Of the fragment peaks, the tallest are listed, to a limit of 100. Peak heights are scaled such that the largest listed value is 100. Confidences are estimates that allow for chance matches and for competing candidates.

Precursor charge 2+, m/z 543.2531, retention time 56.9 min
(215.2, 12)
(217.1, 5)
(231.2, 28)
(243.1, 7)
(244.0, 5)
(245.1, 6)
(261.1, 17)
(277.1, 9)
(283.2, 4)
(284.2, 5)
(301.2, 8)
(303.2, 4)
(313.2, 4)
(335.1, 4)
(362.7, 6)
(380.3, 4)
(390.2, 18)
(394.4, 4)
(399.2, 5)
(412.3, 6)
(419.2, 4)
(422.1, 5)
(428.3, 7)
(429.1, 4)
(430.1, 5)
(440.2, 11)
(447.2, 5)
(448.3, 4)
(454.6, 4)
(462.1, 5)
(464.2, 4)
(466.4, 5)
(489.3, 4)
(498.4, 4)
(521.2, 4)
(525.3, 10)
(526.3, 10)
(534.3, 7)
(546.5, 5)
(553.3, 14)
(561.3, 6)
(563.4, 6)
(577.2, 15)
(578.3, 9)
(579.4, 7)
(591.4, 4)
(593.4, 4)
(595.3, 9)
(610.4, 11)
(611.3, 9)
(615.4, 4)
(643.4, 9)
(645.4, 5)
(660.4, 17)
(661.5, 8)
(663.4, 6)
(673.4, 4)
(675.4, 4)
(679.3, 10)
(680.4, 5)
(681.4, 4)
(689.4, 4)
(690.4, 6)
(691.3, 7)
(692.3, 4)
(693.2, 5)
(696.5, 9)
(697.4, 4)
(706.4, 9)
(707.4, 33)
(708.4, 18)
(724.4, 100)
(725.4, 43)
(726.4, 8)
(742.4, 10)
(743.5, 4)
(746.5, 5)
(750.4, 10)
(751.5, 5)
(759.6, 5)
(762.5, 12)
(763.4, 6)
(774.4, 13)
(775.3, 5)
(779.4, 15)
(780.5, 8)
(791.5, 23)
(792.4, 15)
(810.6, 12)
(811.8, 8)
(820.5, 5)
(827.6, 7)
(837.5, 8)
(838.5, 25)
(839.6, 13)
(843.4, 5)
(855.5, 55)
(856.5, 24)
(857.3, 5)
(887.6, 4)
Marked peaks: 231.2: y2; 261.1: b2; 390.2: b3; 525.3: a4; 553.3: b4; 610.4: b5; 696.5: y6; 697.4: y6 13C; 706.4: b6-H2O; 707.4: b6-NH3; 708.4: b6-NH3 13C; 724.4: b6; 725.4: b6 13C; 837.5: b7-H2O; 838.5: b7-NH3; 839.6: b7-NH3 13C; 855.5: b7; 856.5: b7 13C
Proposed peptide: LM(+15.99)EYGNMLV - near certain, 98%
Modified residues: oxidation on M2; Chemical formula: C47H76N10O15S2; Calculated mass: 1084.4933 Da; Precursor error: -1.5 ppm; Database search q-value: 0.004; Precursor neutral mass: 1084.492 Da; Peptide ends: one end was not made by the enzyme

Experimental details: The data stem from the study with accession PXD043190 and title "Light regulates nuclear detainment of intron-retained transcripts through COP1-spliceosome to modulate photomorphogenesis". Taxonomy: Arabidopsis thaliana. Sample details: genotype: DCS4 overexpression (Flag tag); treatment: immunoprecipitation bait DCS4 (Flag tag). Protease used: trypsin. Mass spectrometer: Orbitrap Fusion. Fragmentation method: HCD. Fragments were measured at unit resolution, so match them within 0.5 m/z.